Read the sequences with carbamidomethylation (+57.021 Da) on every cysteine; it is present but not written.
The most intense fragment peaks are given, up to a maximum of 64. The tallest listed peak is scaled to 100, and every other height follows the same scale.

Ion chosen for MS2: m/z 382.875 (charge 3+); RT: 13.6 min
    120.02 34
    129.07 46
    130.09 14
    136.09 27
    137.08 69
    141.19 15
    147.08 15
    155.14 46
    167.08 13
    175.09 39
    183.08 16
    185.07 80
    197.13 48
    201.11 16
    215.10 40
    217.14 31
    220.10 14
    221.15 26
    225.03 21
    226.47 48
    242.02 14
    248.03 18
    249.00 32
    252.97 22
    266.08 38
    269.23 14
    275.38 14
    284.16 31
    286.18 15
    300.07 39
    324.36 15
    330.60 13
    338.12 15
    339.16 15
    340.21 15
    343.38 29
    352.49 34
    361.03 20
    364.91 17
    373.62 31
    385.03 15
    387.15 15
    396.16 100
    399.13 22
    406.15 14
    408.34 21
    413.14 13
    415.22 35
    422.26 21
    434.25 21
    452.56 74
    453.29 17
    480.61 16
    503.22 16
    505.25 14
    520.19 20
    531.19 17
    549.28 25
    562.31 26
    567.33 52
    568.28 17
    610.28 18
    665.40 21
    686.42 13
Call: EIISHDTR[+10.0083]R[+10.0083] (confidence 0.99)
Mods: a heavy SILAC label on R8 and a heavy SILAC label on R9; Elemental formula: C34[13C]12H79N9[15N]8O16; Calculated mass: 1145.6056 Da; Bond coverage: 3 of 8; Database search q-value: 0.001; Protein's organism: Homo sapiens
Assigned peaks:
* 396.16 = y(6)(2+)
* 185.07 = y(1)
* 452.56 = y(7)(2+) or y(3)
* 567.33 = y(4)
* 215.10 = a(2)
* 284.16 = y(4)(2+)
* 434.25 = y(3)-H2O
* 568.28 = y(4) M+1

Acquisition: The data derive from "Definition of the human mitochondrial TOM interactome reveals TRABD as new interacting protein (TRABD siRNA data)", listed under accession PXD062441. Sample organism: Homo sapiens. Cleaved with trypsin. The instrument in this experiment was Orbitrap Ascend; ions were fragmented by HCD. MS2 resolution: low (0.5 m/z tolerance).